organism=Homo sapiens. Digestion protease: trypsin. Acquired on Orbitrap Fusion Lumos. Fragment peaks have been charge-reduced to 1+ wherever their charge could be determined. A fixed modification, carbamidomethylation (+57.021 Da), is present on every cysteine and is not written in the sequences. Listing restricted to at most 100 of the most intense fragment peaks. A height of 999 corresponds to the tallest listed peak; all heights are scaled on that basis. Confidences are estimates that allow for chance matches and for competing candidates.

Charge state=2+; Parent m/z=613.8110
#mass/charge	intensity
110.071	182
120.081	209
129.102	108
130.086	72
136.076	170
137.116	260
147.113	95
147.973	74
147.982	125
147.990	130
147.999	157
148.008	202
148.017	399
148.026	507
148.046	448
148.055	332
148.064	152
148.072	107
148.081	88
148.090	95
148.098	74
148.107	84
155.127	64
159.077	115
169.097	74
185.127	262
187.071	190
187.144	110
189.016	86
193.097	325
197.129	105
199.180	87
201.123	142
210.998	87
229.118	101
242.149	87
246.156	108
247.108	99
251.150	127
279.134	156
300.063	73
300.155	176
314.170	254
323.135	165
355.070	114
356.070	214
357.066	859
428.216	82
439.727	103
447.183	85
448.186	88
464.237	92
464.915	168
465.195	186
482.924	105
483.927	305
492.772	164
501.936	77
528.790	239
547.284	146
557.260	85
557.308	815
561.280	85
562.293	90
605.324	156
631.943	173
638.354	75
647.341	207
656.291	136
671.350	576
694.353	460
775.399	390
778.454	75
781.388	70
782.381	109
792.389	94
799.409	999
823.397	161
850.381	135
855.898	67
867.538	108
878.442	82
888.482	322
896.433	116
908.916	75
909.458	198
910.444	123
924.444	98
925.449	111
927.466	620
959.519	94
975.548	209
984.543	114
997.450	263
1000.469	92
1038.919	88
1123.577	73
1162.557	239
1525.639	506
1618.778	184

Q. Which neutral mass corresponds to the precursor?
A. First m/z − 1.00728, then × 2: 1225.607 Da.

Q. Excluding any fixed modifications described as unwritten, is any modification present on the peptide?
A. Yes. Present: a heavy SILAC label on R11.

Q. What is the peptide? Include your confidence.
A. DALQQNPGAFR(+10)
ID confidence: 99%

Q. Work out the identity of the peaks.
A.
120.08,Imm-F
159.08,a_2
185.13,y_1
187.07,b_2
300.16,b_3
428.22,b_4
464.24,y_8++
557.31,y_5
671.35,y_6
782.38,y_7-NH3
799.41,y_7
910.44,y_8-NH3
927.47,y_8